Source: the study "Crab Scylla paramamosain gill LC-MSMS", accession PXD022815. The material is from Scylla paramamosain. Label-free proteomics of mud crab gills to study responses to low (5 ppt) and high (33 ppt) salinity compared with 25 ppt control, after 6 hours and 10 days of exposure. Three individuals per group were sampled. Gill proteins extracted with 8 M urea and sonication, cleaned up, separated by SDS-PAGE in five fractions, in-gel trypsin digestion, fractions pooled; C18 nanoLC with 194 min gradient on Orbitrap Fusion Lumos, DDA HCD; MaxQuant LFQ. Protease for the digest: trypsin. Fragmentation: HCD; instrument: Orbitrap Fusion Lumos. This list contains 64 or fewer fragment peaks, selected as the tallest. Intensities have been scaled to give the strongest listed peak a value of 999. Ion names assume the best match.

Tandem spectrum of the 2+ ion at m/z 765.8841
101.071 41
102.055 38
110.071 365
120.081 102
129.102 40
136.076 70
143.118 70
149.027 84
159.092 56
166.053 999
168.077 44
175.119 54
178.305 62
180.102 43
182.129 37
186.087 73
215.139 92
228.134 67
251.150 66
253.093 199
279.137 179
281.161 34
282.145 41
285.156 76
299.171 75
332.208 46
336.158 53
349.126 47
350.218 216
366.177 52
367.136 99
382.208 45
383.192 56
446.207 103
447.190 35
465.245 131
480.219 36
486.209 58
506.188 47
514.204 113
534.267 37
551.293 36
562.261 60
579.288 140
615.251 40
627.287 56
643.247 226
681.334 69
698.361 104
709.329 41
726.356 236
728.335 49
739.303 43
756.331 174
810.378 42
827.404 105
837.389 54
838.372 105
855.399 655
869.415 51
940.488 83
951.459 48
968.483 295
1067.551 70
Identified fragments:
| m/z | ion |
|---|---|
| 166.05 | y1 +M(ox) |
| 279.14 | y2 +L |
| 336.16 | y3 +G |
| 350.22 | b3 +VLH |
| 465.25 | b4 +D |
| 579.29 | b5 +N |
| 726.36 | b6 +F |
| 855.40 | b7 +E |
| 968.48 | b8 +I |
| 1067.55 | b9 +V |
| 215.14 | y2-CH4SO |
| 446.21 | y4-H2O |
| 447.19 | y4-NH3 |
| 332.21 | b3-H2O |
| 562.26 | b5-NH3 |
| 709.33 | b6-NH3 |
| 837.39 | b7-H2O |
| 838.37 | b7-NH3 |
| 951.46 | b8-NH3 |
| 551.29 | a5 |
| 698.36 | a6 |
| 827.40 | a7 |
| 940.49 | a8 |
| 186.09 | internal-QG |
| 228.13 | internal-VQ |
| 251.15 | internal-LH |
| 253.09 | internal-HD |
| 285.16 | internal-VQG |
| 299.17 | internal-QGL |
| 366.18 | internal-LHD |
| 367.14 | internal-HDN |
| 480.22 | internal-LHDN |
| 506.19 | internal-DNFE |
| 514.20 | internal-HDNF |
| 101.07 | imm(Q) |
| 102.06 | imm(E) |
| 110.07 | imm(H) |
| 120.08 | imm(F) |
Possible peptides:
#1 VLHDNFEIVQGLM(ox) (prob. 99%)
Theoretical neutral mass: 1529.7548 Da | Bond coverage: 10 of 12 | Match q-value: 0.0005 | Observed mass: 1529.754 Da | Termini: one end was not made by the enzyme | Order taken from the database: V1-H3